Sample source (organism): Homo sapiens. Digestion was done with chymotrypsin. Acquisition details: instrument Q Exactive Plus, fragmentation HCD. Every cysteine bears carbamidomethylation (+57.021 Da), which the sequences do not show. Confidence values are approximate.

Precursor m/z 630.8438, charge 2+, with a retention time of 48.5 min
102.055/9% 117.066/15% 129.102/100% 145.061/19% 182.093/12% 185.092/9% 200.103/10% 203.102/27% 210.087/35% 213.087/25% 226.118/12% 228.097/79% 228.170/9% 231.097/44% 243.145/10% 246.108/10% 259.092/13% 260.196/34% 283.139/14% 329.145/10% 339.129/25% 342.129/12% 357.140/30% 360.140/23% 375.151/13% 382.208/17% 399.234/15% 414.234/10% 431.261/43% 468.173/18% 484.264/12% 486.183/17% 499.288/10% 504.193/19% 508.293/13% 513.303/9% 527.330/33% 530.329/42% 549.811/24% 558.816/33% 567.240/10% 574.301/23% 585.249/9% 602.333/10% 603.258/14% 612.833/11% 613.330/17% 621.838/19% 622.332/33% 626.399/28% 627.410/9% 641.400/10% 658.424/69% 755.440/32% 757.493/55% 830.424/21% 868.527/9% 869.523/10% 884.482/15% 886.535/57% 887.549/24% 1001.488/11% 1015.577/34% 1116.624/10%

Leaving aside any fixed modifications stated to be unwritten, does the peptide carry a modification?
No, none to report.

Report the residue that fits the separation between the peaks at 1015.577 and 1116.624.
Difference 101.047, in line with threonine (T) (residue mass 101.048).

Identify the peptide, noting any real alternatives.
#1 GSTEEVKVGNKL 99%

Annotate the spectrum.
102.055 → Imm-E
117.066 → a2
145.061 → b2
203.102 → internal TE-CO
213.087 → internal TE-H2O
228.097 → b3-H2O
228.170 → internal VK
231.097 → internal TE
243.145 → internal NK
246.108 → b3
259.092 → internal EE
260.196 → y2
342.129 → internal TEE-H2O
357.140 → b4-H2O
360.140 → internal TEE
375.151 → b4
399.234 → internal KVGN
414.234 → y4-NH3
431.261 → y4
486.183 → b5-H2O
499.288 → y9-H2O²⁺
504.193 → b5
508.293 → y9²⁺
513.303 → y5-NH3
530.329 → y5
549.811 → y10-H2O²⁺
558.816 → y10²⁺
585.249 → b6-H2O
602.333 → y11²⁺
603.258 → b6
621.838 → parent-H2O²⁺
622.332 → parent-NH3²⁺
641.400 → y6-NH3
658.424 → y6
757.493 → y7
830.424 → b8
868.527 → y8-H2O
869.523 → y8-H2O 13C
886.535 → y8
1001.488 → b10
1015.577 → y9
1116.624 → y10

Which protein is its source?
Septin-8 (SEPTIN8, Q92599), residues 241 to 252.

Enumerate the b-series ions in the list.
b2, b3, b4, b5, b6, b8 and b10.